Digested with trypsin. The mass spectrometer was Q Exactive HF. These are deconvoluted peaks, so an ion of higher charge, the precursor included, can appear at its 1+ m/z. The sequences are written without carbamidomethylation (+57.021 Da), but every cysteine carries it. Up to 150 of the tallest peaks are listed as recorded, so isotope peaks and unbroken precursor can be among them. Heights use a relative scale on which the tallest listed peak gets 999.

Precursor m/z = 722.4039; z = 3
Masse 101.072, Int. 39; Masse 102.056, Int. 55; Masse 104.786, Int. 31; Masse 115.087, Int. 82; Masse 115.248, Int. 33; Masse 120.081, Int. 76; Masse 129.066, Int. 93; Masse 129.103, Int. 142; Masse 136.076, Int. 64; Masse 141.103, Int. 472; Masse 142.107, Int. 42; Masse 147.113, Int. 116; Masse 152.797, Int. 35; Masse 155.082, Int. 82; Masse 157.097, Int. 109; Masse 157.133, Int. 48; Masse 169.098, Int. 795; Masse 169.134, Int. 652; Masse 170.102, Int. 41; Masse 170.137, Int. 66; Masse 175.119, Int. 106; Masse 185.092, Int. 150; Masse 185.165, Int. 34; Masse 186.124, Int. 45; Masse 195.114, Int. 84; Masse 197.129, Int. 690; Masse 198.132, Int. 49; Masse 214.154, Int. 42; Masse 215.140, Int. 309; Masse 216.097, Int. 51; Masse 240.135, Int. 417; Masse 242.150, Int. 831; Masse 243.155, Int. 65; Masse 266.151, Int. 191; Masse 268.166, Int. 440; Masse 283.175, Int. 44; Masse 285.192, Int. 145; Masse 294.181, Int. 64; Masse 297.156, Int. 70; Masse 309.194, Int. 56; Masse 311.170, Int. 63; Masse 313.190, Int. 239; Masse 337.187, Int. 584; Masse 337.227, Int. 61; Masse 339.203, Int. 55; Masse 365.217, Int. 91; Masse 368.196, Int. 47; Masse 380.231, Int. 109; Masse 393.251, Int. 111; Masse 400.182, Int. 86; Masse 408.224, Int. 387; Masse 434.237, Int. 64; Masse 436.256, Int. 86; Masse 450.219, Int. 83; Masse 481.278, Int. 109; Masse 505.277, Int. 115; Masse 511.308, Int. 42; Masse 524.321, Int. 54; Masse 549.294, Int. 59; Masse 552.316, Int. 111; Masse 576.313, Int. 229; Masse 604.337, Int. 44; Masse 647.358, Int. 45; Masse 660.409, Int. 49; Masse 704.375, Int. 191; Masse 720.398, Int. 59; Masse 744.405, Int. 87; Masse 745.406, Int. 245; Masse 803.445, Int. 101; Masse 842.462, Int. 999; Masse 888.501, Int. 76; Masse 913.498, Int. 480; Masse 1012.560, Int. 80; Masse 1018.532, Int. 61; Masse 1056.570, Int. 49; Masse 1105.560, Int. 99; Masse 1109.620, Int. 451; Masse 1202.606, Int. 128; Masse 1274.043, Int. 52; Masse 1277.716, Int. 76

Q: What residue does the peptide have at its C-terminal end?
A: K = lysine.

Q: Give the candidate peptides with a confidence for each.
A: GALAPAAPAPAPAPVAPPVVSSEK (0.99)

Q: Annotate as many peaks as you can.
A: a(2) 101.072, E immonium 102.056, b(2) 129.066, y(1)-H2O 129.103, y(1) 147.113, a(3) 214.154, internal APA 240.135, b(3) 242.150, b(3) isotope 243.155, internal PAP 266.151, internal APV 268.166, a(4) 285.192, internal PPV 294.181, internal APAA 311.170, b(4) 313.190, internal PAAP 337.187, internal APVA 339.203, internal PAPV 365.217, internal PPVV 393.251, internal PAAPA 408.224, internal PAPAP 434.237, internal PAPVA 436.256, y(4) 450.219, b(6) 481.278, internal PAAPAP 505.277, a(7) 524.321, y(5) 549.294, b(7) 552.316, b(9) 720.398, y(7) 745.406, y(8) 842.462, b(11) 888.501, y(9) 913.498, y(10) 1012.560, b(13) 1056.570, y(11) 1109.620, y(13) 1277.716

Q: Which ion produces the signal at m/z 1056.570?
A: m/z 1056.570 represents b(13), namely the first 13 residues (GALAPAAPAPAPA), charge 1+.